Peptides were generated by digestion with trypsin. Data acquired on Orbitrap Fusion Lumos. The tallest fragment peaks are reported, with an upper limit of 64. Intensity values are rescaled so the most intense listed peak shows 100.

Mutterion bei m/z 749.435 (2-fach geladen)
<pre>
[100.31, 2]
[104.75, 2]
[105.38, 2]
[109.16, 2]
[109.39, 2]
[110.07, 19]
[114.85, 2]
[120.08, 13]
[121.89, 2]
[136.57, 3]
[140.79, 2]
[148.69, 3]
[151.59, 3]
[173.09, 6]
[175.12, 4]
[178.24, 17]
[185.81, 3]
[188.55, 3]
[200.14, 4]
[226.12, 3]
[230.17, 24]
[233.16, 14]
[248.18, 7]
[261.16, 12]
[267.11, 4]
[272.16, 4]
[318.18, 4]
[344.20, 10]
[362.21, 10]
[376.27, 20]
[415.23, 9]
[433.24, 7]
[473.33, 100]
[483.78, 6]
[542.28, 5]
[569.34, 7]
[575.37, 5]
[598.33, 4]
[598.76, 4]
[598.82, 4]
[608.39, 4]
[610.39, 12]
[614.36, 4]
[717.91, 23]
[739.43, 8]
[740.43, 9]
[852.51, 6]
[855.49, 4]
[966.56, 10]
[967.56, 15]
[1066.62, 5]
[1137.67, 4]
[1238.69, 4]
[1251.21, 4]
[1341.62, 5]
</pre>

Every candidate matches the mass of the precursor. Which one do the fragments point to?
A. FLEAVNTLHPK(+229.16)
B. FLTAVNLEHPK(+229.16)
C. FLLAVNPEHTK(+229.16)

Candidate B.

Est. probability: 0.99
Fragment annotation: 110.07 is imm. H, 120.08 is imm. F, 173.09 is int(TA), 230.17 is cleaved tag, 233.16 is a2, 261.16 is b2, 267.11 is int(EH), 272.16 is int(TAV), 344.20 is b3-H2O, 362.21 is b3, 376.27 is y1, 415.23 is b4-H2O, 433.24 is b4, 473.33 is y2, 483.78 is y6²⁺, 610.39 is y3, 739.43 is y4, 740.43 is p-H2O²⁺, 852.51 is y5, 966.56 is y6